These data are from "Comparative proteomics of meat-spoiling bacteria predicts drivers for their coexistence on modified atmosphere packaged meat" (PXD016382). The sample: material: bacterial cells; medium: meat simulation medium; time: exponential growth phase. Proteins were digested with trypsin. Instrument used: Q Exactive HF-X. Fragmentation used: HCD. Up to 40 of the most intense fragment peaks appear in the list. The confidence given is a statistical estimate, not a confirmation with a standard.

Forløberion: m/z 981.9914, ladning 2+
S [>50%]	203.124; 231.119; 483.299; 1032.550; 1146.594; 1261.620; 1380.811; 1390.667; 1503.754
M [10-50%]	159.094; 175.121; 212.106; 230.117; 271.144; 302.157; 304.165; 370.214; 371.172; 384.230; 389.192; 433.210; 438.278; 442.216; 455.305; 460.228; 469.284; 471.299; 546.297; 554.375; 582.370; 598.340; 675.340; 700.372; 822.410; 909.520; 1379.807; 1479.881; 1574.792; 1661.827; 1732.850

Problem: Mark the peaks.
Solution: y1 at 175.121, y2 at 304.165, y3 at 433.210, y4 at 546.297, y5 at 675.340, y6 at 822.410, y8 at 1032.550, y9 at 1146.594, y10 at 1261.620, y11 at 1390.667, y12 at 1503.754, y13 at 1574.792, y14 at 1661.827, y15 at 1732.850, b2 at 231.119, b3 at 302.157, b4 at 389.192, b5 at 460.228, b5-18 at 442.216, a2 at 203.124, internal NP at 212.106, internal ASA at 230.117

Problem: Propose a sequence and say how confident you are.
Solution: MVASAIEDNPLFELEER
Chance of being right: 99%
Likely interfering peptide: VLGGGVVPGSLVLIGGDPGIGK (2+), giving b5 at 384.230, y5 at 471.299, b6 at 483.299, b7 at 582.370, y8 at 700.372, y15 at 1379.807